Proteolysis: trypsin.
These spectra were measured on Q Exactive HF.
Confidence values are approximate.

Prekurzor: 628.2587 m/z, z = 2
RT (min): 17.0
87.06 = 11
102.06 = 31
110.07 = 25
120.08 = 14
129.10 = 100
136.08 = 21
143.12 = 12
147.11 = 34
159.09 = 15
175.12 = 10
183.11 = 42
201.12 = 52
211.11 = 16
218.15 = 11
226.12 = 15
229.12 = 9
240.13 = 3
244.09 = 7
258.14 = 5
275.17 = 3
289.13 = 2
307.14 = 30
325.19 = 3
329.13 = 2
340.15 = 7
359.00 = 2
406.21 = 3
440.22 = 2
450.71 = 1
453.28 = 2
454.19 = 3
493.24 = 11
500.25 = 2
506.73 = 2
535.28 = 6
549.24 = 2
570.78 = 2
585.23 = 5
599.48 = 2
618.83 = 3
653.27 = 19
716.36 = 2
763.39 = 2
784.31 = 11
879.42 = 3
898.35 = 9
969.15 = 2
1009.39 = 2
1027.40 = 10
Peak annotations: 147.11 = y1 +K | 307.14 = y2 +C[Carbamidomethyl] | 406.21 = y3 +V | 493.24 = y4 +S | 653.27 = y5 +C[Carbamidomethyl] | 784.31 = y6 +M | 898.35 = y7 +N | 1027.40 = y8 +E | 229.12 = b2 +EV | 129.10 = y1-H2O | 289.13 = y2-H2O | 1009.39 = y8-H2O | 211.11 = b2-H2O | 340.15 = b3-H2O | 454.19 = b4-H2O | 585.23 = b5-H2O | 102.06 = a1 | 201.12 = a2 | 244.09 = internal EN | 87.06 = Imm-N
Best candidate: EVENMC[Carbamidomethyl]SVC[Carbamidomethyl]K (high, 99%)
Molecular formula: C48H82N14O19S3; Theoretical neutral mass: 1254.5043 Da; Precursor mass error: -1.1 ppm; Intensity explained: 64%; Bond coverage: 8 of 9; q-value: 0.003; Observed mass: 1254.503 Da; Residues the ladder does not order: E1-V2